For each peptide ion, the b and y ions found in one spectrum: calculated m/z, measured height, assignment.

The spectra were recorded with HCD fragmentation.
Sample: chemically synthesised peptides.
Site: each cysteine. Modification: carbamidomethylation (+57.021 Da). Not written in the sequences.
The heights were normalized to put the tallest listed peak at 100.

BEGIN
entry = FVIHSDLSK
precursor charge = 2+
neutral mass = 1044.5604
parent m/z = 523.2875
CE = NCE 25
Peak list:
147.113 | 11 [y1]
234.145 | 10 [y2]
247.144 | 55 [b2]
343.677 | 14 [y6^2]
347.229 | 25 [y3]
360.228 | 7 [b3]
400.219 | 100 [y7^2]
449.753 | 17 [y8^2]
462.256 | 4 [y4]
497.287 | 14 [b4]
549.288 | 27 [y5]
584.319 | 3 [b5]
686.347 | 59 [y6]
699.346 | 25 [b6]
799.431 | 69 [y7]
812.430 | 8 [b7]
898.499 | 2 [y8]
899.462 | 10 [b8]
END

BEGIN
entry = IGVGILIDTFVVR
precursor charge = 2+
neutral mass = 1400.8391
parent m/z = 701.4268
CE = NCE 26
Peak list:
171.113 | 13 [b2]
175.119 | 30 [y1]
270.181 | 10 [b3]
274.187 | 9 [y2]
327.203 | 39 [b4]
440.287 | 37 [b5]
481.787 | 7 [y8^2]
553.371 | 29 [b6]
616.374 | 12 [y11^2]
621.372 | 16 [y5]
666.455 | 13 [b7]
736.399 | 93 [y6]
849.483 | 92 [y7]
962.567 | 100 [y8]
1075.651 | 12 [y9]
1132.672 | 33 [y10]
1227.735 | 6 [b12]
END

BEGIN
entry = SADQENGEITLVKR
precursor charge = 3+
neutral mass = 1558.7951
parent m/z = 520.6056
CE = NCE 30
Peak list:
159.076 | 80 [b2]
175.119 | 23 [y1]
258.187 | 5 [y4^2]
274.103 | 21 [b3]
303.214 | 23 [y2]
308.711 | 11 [y5^2]
365.253 | 12 [y6^2]
402.162 | 4 [b4]
402.282 | 29 [y3]
429.774 | 3 [y7^2]
458.285 | 22 [y8^2]
515.306 | 37 [y9^2]
515.366 | 18 [y4]
531.205 | 3 [b5]
579.828 | 62 [y10^2]
616.414 | 61 [y5]
643.857 | 28 [y11^2]
645.247 | 1 [b6]
693.349 | 15 [b13^2]
701.370 | 100 [y12^2]
729.498 | 32 [y6]
736.889 | 9 [y13^2]
831.312 | 3 [b8]
858.541 | 6 [y7]
915.562 | 20 [y8]
1029.605 | 17 [y9]
1158.648 | 8 [y10]
END

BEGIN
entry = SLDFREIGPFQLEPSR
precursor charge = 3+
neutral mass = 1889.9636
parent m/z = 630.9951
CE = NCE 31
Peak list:
175.119 | 10 [y1]
180.106 | 3 [y3^2]
201.123 | 23 [b2]
262.151 | 6 [y2]
301.169 | 1 [y5^2]
316.150 | 8 [b3]
359.204 | 88 [y3]
365.198 | 2 [y6^2]
374.685 | 1 [b6^2]
459.738 | 1 [b8^2]
487.259 | 10 [y8^2]
488.246 | 58 [y4]
508.264 | 6 [b9^2]
515.769 | 4 [y9^2]
581.798 | 5 [b10^2]
601.330 | 100 [y5]
619.320 | 5 [b5]
636.833 | 2 [y11^2]
645.828 | 5 [b11^2]
702.370 | 3 [b12^2]
714.883 | 7 [y12^2]
729.389 | 52 [y6]
748.362 | 18 [b6]
788.418 | 33 [y13^2]
815.417 | 5 [b14^2]
845.931 | 86 [y14^2]
861.446 | 31 [b7]
876.457 | 25 [y7]
918.468 | 67 [b8]
973.510 | 8 [y8]
1030.532 | 9 [y9]
1162.589 | 20 [b10]
1272.658 | 1 [y11]
1290.648 | 8 [b11]
END

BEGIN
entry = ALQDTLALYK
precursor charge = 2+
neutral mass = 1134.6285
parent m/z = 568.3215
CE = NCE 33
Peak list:
147.113 | 41 [y1]
185.128 | 72 [b2]
304.194 | 1 [y5^2]
310.176 | 95 [y2]
313.187 | 13 [b3]
354.718 | 2 [y6^2]
423.260 | 62 [y3]
428.214 | 6 [b4]
476.261 | 7 [y8^2]
494.297 | 88 [y4]
529.262 | 24 [b5]
532.803 | 3 [y9^2]
607.381 | 29 [y5]
642.346 | 11 [b6]
708.429 | 47 [y6]
713.383 | 2 [b7]
823.456 | 100 [y7]
951.515 | 78 [y8]
1064.599 | 2 [y9]
END

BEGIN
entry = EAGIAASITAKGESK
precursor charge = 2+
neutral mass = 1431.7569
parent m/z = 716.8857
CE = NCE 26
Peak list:
147.113 | 8 [y1]
201.087 | 7 [b2]
234.145 | 28 [y2]
258.108 | 40 [b3]
363.187 | 1 [y3]
371.193 | 27 [b4]
420.209 | 16 [y4]
442.230 | 15 [b5]
460.756 | 2 [y9^2]
496.275 | 6 [y10^2]
513.267 | 10 [b6]
531.793 | 21 [y11^2]
548.304 | 10 [y5]
588.335 | 10 [y12^2]
600.299 | 4 [b7]
600.317 | 4 [b13^2]
616.846 | 39 [y13^2]
619.341 | 11 [y6]
643.833 | 1 [b14^2]
652.364 | 14 [y14^2]
713.383 | 2 [b8]
720.389 | 36 [y7]
833.473 | 20 [y8]
885.468 | 1 [b10]
920.505 | 54 [y9]
991.542 | 65 [y10]
1013.563 | 1 [b11]
1062.579 | 100 [y11]
1175.663 | 2 [y12]
1199.627 | 11 [b13]
1232.684 | 6 [y13]
1286.659 | 3 [b14]
END

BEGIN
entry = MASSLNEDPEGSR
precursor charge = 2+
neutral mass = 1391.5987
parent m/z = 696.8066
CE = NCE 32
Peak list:
175.119 | 5 [y1]
203.085 | 21 [b2]
319.172 | 10 [y3]
452.194 | 3 [y8^2]
545.268 | 100 [y5]
660.295 | 21 [y6]
789.337 | 23 [y7]
903.380 | 47 [y8]
1016.464 | 3 [y9]
1103.496 | 4 [y10]
1190.528 | 13 [y11]
1261.566 | 5 [y12]
END

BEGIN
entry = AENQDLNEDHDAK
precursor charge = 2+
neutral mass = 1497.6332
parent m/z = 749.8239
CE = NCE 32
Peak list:
147.113 | 19 [y1]
201.087 | 53 [b2]
218.150 | 48 [y2]
315.130 | 23 [b3]
333.177 | 25 [y3]
443.188 | 5 [b4]
470.236 | 48 [y4]
471.220 | 13 [y8^2]
528.733 | 7 [y9^2]
558.215 | 16 [b5]
585.263 | 28 [y5]
592.763 | 12 [y10^2]
649.784 | 41 [y11^2]
714.305 | 31 [y6]
828.348 | 87 [y7]
941.432 | 68 [y8]
1056.459 | 100 [y9]
1184.518 | 16 [y10]
1281.498 | 23 [b11]
1298.561 | 27 [y11]
1352.535 | 6 [b12]
END

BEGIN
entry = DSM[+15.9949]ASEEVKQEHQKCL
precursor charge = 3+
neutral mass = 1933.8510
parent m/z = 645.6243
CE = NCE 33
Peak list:
132.102 | 4 [y1]
203.066 | 30 [b2]
292.133 | 55 [y2]
343.176 | 5 [y5^2]
350.102 | 59 [b3]
407.697 | 1 [y6^2]
420.228 | 32 [y3]
421.139 | 11 [b4]
471.727 | 3 [y7^2]
508.171 | 2 [b5]
535.774 | 17 [y8^2]
548.286 | 15 [y4]
585.308 | 22 [y9^2]
649.830 | 18 [y10^2]
685.345 | 16 [y5]
694.293 | 1 [b12^2]
714.351 | 26 [y11^2]
757.867 | 93 [y12^2]
766.256 | 1 [b7]
793.386 | 100 [y13^2]
814.388 | 8 [y6]
822.370 | 2 [b14^2]
866.903 | 15 [y14^2]
942.446 | 9 [y7]
1070.541 | 10 [y8]
1169.609 | 4 [y9]
1298.652 | 1 [y10]
END

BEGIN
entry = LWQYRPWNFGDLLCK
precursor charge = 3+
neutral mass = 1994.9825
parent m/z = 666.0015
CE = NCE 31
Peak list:
147.113 | 53 [y1]
300.171 | 40 [b2]
307.143 | 62 [y2]
420.228 | 14 [y3]
428.229 | 5 [b3]
533.312 | 23 [y4]
703.356 | 11 [y11^2]
705.360 | 16 [y6]
784.888 | 49 [y12^2]
845.430 | 13 [b13^2]
848.917 | 100 [y13^2]
852.428 | 11 [y7]
941.956 | 24 [y14^2]
966.471 | 6 [y8]
1249.603 | 12 [y10]
END

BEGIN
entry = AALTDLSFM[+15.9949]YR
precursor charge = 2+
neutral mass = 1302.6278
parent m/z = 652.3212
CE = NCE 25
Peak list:
143.081 | 25 [b2]
175.119 | 8 [y1]
256.166 | 52 [b3]
338.182 | 14 [y2]
357.213 | 33 [b4]
360.163 | 1 [y5^2]
416.705 | 3 [y6^2]
472.240 | 27 [b5]
474.218 | 1 [y7^2]
485.218 | 15 [y3]
524.742 | 11 [y8^2]
581.284 | 28 [y9^2]
585.324 | 13 [b6]
616.803 | 2 [y10^2]
632.286 | 44 [y4]
672.356 | 4 [b7]
719.318 | 100 [y5]
819.425 | 1 [b8]
832.402 | 43 [y6]
947.429 | 68 [y7]
966.460 | 1 [b9]
1048.477 | 78 [y8]
1129.523 | 1 [b10]
1161.561 | 10 [y9]
1232.598 | 1 [y10]
END